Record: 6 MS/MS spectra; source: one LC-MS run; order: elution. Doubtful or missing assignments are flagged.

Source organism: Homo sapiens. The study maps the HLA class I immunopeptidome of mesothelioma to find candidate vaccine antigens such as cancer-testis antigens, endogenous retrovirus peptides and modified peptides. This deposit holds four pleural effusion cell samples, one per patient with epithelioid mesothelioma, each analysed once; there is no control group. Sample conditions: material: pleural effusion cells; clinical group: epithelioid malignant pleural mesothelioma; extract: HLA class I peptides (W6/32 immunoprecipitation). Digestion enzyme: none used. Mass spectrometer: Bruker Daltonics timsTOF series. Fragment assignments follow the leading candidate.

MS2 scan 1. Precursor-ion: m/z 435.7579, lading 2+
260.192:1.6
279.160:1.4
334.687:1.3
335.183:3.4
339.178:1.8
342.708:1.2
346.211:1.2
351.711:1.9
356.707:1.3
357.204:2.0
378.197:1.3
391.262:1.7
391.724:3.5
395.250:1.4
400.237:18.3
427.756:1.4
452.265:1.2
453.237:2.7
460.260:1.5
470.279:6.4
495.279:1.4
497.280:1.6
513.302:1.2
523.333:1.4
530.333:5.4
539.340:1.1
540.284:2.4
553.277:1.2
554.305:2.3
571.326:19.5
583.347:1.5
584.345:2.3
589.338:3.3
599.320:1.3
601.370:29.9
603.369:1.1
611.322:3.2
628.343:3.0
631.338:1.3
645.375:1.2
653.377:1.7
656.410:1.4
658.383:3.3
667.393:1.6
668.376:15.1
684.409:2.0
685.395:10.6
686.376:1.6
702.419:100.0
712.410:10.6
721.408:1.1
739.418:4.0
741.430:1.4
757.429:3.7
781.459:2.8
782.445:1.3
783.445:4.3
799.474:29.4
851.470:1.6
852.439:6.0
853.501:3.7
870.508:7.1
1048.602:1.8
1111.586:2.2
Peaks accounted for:
- 702.419: y6
- 601.370: y5
- 799.474: y7
- 400.237: y7++
- 668.376: internal-PTARNK
- 685.395: y6-NH3
- 870.508: precursor
- 470.279: internal-ARNK
- 530.333: y4
- 739.418: b7
- 391.724: y7-NH3++
- 611.322: b6
- 781.459: y7-H2O
- 540.284: internal-PTARN
- 584.345: y5-NH3
- 357.204: y3-NH3
- 684.409: y6-H2O
- 351.711: y6++
- 260.192: y2
- 497.280: b5
- 782.445: y7-NH3
- 513.302: y4-NH3
- 342.708: y6-H2O++
- 721.408: b7-H2O
Sequences that fit: {"APTARNKL": 0.99}

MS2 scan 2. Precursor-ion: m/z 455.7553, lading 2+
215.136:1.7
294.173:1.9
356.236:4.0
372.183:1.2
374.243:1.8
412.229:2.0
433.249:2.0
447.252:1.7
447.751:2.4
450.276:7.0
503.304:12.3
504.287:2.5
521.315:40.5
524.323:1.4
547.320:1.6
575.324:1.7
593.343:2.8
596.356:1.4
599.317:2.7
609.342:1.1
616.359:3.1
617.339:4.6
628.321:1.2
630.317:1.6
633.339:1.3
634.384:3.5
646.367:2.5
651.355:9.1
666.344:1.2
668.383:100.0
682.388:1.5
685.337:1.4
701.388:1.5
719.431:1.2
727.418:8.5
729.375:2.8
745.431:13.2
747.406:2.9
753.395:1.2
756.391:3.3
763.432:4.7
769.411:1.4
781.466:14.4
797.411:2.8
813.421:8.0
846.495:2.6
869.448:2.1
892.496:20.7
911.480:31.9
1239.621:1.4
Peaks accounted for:
- 668.383: y5
- 521.315: y4
- 781.466: y6
- 745.431: b6
- 503.304: y4-H2O
- 651.355: y5-NH3
- 727.418: b6-H2O
- 450.276: y3
- 617.339: b5
- 356.236: internal-ARK
- 504.287: y4-NH3
- 433.249: y3-NH3
- 215.136: a2
Sequences that fit: {"ELFARKF": 0.65, "EIFNLKF": 0.25}

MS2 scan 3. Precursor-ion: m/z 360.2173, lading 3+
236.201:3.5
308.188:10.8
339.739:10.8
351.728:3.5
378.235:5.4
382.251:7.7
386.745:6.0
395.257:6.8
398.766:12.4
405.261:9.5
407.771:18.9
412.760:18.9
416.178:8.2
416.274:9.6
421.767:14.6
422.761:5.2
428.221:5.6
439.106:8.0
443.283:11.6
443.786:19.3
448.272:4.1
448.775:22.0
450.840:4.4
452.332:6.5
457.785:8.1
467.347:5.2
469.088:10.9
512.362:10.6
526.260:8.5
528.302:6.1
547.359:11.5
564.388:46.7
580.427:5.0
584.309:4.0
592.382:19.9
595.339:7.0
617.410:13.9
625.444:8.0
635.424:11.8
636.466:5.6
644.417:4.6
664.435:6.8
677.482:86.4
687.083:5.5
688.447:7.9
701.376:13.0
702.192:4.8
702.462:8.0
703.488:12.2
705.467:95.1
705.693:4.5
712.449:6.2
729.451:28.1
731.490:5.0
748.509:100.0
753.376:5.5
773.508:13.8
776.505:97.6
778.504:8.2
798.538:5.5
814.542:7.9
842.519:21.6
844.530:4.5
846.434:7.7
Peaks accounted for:
- 705.467: y6
- 729.451: b6
- 448.775: b8-NH3++
- 842.519: b7
- 412.760: b7-H2O++
- 421.767: b7++
- 448.272: b8-H2O++
Sequences that fit: {"LYPKARLAF": 0.30}

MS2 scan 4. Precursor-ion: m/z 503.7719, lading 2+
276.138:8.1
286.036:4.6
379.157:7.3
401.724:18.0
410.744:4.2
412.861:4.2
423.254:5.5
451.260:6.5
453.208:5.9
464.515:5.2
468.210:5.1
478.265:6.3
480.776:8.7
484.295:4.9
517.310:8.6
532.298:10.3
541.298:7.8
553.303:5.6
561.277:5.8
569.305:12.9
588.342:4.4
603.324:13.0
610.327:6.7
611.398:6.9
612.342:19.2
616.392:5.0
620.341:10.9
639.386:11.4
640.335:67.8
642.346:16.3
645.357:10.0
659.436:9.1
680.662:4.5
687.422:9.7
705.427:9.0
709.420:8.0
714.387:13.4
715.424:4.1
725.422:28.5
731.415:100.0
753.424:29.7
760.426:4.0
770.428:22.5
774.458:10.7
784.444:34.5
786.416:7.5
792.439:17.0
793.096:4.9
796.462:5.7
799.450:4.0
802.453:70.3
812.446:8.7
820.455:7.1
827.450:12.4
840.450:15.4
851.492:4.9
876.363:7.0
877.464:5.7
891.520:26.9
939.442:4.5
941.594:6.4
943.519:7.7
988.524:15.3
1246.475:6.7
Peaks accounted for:
- 731.415: b6
- 802.453: b7
- 784.444: b7-H2O
- 891.520: y7
- 401.724: b7++
- 714.387: b6-NH3
- 603.324: b5
- 774.458: a7
- 276.138: y2
- 410.744: y6++
Sequences that fit: {"DARIFKAW": 0.85}

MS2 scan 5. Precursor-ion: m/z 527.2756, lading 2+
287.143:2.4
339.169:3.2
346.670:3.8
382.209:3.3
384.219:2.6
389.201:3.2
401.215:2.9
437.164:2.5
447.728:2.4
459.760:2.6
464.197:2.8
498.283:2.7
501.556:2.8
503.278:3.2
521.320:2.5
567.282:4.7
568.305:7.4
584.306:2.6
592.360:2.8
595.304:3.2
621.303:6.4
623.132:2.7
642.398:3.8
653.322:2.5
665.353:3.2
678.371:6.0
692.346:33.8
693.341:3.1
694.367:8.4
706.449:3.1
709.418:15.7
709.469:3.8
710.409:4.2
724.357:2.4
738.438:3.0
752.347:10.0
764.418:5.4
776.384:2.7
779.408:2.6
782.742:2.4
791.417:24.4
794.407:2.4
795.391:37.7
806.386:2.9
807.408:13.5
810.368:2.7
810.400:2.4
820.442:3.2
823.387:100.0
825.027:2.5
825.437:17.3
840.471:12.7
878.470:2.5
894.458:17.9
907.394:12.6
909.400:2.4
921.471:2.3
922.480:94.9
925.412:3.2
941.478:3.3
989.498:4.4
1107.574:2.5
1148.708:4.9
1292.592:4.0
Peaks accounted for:
- 823.387: b7
- 922.480: b8
- 795.391: a7
- 692.346: internal-PFRGYA
- 894.458: a8
- 825.437: y7
- 752.347: b6
- 621.303: internal-PFRGY
- 678.371: y6
- 693.341: internal-PFRGYA 13C
- 806.386: b7-NH3
- 724.357: a6
Sequences that fit: {"MPFRGYAVL": 0.80}

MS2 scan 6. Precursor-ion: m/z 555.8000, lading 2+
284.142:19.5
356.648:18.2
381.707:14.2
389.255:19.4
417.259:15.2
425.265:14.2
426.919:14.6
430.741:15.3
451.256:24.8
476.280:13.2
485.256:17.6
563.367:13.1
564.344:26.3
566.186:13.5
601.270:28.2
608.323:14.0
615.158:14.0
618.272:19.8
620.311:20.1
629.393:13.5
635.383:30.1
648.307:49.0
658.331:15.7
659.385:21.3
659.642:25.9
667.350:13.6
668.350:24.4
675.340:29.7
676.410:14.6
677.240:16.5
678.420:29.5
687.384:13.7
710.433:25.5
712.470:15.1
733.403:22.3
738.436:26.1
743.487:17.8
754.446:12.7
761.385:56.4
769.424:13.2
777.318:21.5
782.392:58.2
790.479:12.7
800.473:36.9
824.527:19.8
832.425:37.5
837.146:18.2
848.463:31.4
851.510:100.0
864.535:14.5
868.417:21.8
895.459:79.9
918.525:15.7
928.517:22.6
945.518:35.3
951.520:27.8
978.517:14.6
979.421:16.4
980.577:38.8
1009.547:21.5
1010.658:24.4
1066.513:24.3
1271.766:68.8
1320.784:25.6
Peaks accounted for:
- 761.385: b6
- 648.307: b5
- 800.473: y7
- 945.518: b8
- 733.403: a6
- 620.311: a5
- 687.384: y6
Sequences that fit: {"YFISHILAF": 0.90}